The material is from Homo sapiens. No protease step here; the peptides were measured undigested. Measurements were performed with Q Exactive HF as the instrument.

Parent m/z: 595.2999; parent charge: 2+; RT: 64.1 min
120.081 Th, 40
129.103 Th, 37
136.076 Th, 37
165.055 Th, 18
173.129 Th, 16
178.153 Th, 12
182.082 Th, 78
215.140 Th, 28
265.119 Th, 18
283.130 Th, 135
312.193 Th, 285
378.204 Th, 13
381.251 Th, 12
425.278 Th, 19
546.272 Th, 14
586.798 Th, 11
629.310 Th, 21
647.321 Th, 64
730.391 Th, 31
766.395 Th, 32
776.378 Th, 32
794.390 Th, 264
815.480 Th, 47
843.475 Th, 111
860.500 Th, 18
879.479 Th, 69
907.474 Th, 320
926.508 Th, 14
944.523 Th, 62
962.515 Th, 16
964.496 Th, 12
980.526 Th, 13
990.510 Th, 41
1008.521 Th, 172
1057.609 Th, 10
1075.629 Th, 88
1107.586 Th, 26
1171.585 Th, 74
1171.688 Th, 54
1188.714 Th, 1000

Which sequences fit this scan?
- RM(+15.99)LETFLTY (confidence 99%)

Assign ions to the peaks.
182.082: y(1) +Y | 283.130: y(2) +T | 546.272: b(4) | 647.321: b(5) +T | 794.390: b(6) +F | 907.474: b(7) +L | 1008.521: b(8) +T | 265.119: y(2)-H2O | 378.204: y(3)-H2O | 629.310: b(5)-H2O | 730.391: b(6)-CH4SO | 776.378: b(6)-H2O | 843.475: b(7)-CH4SO | 944.523: b(8)-CH4SO | 990.510: b(8)-H2O | 766.395: a(6) | 879.479: a(7) | 980.526: a(8) | 120.081: F immonium | 136.076: Y immonium

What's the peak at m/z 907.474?
m/z 907.474 is due to b(7), that is, the first 7 residues (RMLETFL), charge 1+.

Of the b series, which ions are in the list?
b4, b5, b6, b7 and b8.

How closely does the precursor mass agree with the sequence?
m/z (calc) = 595.2997; error = +0.3 ppm.

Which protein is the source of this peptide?
Ras-specific guanine nucleotide-releasing factor 2 (RASGRF2, O14827), residues 375 to 383.